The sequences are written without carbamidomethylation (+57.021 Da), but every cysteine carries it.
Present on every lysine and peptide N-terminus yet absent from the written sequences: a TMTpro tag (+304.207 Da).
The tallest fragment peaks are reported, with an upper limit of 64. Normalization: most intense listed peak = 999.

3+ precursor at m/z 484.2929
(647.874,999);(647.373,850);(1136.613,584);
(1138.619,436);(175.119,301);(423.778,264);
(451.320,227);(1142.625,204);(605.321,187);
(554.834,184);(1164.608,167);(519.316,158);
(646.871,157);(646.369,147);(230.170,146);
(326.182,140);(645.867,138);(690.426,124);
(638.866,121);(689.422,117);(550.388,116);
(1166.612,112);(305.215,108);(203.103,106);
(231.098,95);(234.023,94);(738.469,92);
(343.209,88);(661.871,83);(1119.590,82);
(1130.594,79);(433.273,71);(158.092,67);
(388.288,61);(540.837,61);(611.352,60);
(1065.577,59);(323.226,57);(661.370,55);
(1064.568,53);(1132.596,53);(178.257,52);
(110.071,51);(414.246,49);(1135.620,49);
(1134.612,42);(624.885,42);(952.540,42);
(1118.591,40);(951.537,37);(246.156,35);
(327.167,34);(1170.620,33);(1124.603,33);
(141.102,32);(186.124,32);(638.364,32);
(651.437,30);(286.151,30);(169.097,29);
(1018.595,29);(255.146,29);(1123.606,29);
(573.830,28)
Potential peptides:
1. QGDKAPAR (0.99)
Calculated mass: 1449.8549 Da | Precursor error: +1.4 ppm | Bond coverage: 6 of 7 | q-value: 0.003 | Precursor neutral mass: 1449.857 Da | Termini: one end was not made by the enzyme | Residues the ladder does not order: G2-D3
Labelled peaks:
(647.874,999) "unassigned";(647.373,850) "unassigned";(1136.613,584) "unassigned";
(1138.619,436) "unassigned";(175.119,301) "y1";(423.778,264) "y5 2+";
(451.320,227) "unassigned";(1142.625,204) "unassigned";(605.321,187) "b3";
(554.834,184) "b5 2+";(1164.608,167) "unassigned";(519.316,158) "b4 2+";
(646.871,157) "unassigned";(646.369,147) "unassigned";(230.170,146) "unassigned";
(326.182,140) "y3-NH3";(645.867,138) "unassigned";(690.426,124) "unassigned";
(638.866,121) "unassigned";(689.422,117) "unassigned";(550.388,116) "unassigned";
(1166.612,112) "unassigned";(305.215,108) "whole tag";(203.103,106) "unassigned";
(231.098,95) "unassigned";(234.023,94) "unassigned";(738.469,92) "unassigned";
(343.209,88) "y3";(661.871,83) "unassigned";(1119.590,82) "unassigned";
(1130.594,79) "unassigned";(433.273,71) "b1";(158.092,67) "y1-NH3";
(388.288,61) "unassigned";(540.837,61) "unassigned";(611.352,60) "unassigned";
(1065.577,59) "unassigned";(323.226,57) "unassigned";(661.370,55) "unassigned";
(1064.568,53) "unassigned";(1132.596,53) "unassigned";(178.257,52) "unassigned";
(110.071,51) "unassigned";(414.246,49) "y4";(1135.620,49) "unassigned";
(1134.612,42) "unassigned";(624.885,42) "unassigned";(952.540,42) "unassigned";
(1118.591,40) "unassigned";(951.537,37) "unassigned";(246.156,35) "y2";
(327.167,34) "unassigned";(1170.620,33) "unassigned";(1124.603,33) "unassigned";
(141.102,32) "unassigned";(186.124,32) "unassigned";(638.364,32) "unassigned";
(651.437,30) "unassigned";(286.151,30) "unassigned";(169.097,29) "unassigned";
(1018.595,29) "y7";(255.146,29) "unassigned";(1123.606,29) "unassigned";
(573.830,28) "unassigned"

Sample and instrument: Sample origin: Mus musculus. Experimental condition: material: heart. Proteins were cut into peptides with trypsin. Measured on Orbitrap Fusion Lumos (HCD).